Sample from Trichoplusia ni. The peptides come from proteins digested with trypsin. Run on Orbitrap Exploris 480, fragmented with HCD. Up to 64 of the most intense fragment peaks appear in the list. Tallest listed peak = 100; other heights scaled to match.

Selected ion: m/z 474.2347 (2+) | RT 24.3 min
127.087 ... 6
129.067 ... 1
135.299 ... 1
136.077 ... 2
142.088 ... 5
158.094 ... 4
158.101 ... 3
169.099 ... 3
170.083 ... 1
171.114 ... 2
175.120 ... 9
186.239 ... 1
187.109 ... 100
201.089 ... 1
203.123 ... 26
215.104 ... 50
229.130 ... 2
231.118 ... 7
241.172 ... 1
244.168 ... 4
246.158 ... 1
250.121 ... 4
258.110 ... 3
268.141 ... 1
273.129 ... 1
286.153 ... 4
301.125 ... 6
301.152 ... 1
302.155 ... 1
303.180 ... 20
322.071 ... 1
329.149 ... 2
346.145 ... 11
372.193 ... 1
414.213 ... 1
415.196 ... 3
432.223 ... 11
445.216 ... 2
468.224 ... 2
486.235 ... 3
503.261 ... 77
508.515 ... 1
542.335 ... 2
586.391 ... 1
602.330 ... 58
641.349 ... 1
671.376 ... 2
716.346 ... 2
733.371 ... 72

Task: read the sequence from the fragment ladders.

Precursor: m/z 474.2347; charge: 2+; neutral mass: 946.455 Da.

Take water plus a proton (19.018) as the start and read the y series from the C-terminus:
y1 175.120: +156.102 = R
y2 246.158: +71.038 = A
y3 303.180: +57.022 = G
y4 432.223: +129.043 = E
y5 503.261: +71.038 = A
y6 602.330: +99.069 = V
y7 733.371: +131.041 = M
The gap from the last y ion to the whole peptide (MH+) is 214.09, which corresponds to a gap that may be D + V (this step gives no order)

In the b series, reading runs from the N-terminus and begins at a proton (1.007):
b2 215.104: +214.097 = a gap that may be D + V (this step gives no order)
b3 346.145: +131.041 = M
b4 445.216: +99.071 = V

Putting the steps together: [214.097 Da]MVAEGAR. This is not a full sequence.

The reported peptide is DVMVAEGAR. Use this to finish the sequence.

214.097 Da is DV, whose residues add up to 214.095.
Its calculated mass is 946.454 Da, and the precursor gives 946.455.

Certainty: near certain, 99%
Peak assignments:
187.109 a2
503.261 y5
733.371 y7
602.330 y6
215.104 b2
203.123 int VM-28
303.180 y3
432.223 y4
346.145 b3
175.120 y1
231.118 int VM
158.094 y1-17
286.153 y3-17
486.235 y5-17
258.110 int AEG
415.196 y4-17
171.114 int VA
229.130 y2-17
329.149 int AEGA
445.216 b4
716.346 y7-17
414.213 y4-18
302.155 int MVA
129.067 int GA
246.158 y2
201.089 int AE